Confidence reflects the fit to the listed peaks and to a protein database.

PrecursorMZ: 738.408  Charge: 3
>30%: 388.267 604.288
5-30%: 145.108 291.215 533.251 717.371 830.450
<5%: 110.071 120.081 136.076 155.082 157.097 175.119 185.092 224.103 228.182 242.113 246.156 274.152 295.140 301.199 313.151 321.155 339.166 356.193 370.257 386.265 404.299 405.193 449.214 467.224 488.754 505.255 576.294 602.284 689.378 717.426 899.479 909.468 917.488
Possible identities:
* [iTRAQ4plex]-EMQAILSPGPSQLTLDPK[iTRAQ4plex] - 99%
Modified residues: an iTRAQ 4-plex tag on the N-terminus and an iTRAQ 4-plex tag on K18
Elemental formula: C92[13C]6H165N23[15N]2O30S
Monoisotopic mass: 2212.2017 Da
Intensity explained: 87%
Cleavages seen: 10 of 17
Peak identities:
  145.108 whole tag
  155.082 PG internal
  157.097 SP-CO internal
  185.092 SP internal
  224.103 SPG-H2O internal
  242.113 SPG internal
  246.156 a(1)
  274.152 b(1)
  291.215 y(1)
  295.140 PSQ-H2O internal
  313.151 PSQ internal
  339.166 SPGP internal
  370.257 y(2)-H2O
  388.267 y(2)
  405.193 b(2)
  467.224 PGPSQ internal
  505.255 a(3)
  533.251 b(3)
  576.294 a(4)
  604.288 b(4)
  689.378 a(5)
  717.371 b(5)
  717.426 y(5)
  830.450 b(6)
  899.479 b(7)-H2O
  917.488 b(7)

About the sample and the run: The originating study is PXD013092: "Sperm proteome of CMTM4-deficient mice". Source organism: Mus musculus. Experimental condition: material: sperm; itraq mix: Cmtm4 knockout and wild type. The proteins were cleaved with trypsin. Acquired on Q Exactive.